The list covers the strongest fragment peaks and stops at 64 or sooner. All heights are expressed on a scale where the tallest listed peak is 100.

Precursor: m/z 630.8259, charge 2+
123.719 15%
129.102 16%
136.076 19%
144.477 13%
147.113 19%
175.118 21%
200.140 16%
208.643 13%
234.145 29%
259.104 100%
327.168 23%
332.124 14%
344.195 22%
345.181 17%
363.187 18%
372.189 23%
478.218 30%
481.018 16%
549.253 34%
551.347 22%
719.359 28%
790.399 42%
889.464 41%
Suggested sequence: SGNIVAGIAN[+0.9840]ESK
Conf.: 0.99
Competing matches: n/a
Modified residues: deamidation on N10 | Chemical formula: C52H89N15O21 | Share of listed intensity explained: 71% | Cleavages seen: 9 of 12 | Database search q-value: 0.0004 | Species: Homo sapiens | Precursor neutral mass: 1259.637 Da | Residues whose order the peaks leave open: S1-N3, G7-I8
Fragment matches: {"147.113": "y1", "234.145": "y2", "363.187": "y3", "478.218": "y4", "549.253": "y5", "719.359": "y7", "790.399": "y8", "889.464": "y9", "259.104": "b3", "372.189": "b4", "129.102": "y1-H2O", "345.181": "y3-H2O", "344.195": "a4"}

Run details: Species of origin: Homo sapiens. Recorded for this sample: strain: OSU-CLL; material: cells; treatment: alkyne-tagged analog 19; time: 2 h; extract: click-chemistry biotin azide streptavidin pull-down, tryptic digest. Enzymatic digestion was performed using trypsin. Instrument: Orbitrap Fusion Lumos, HCD.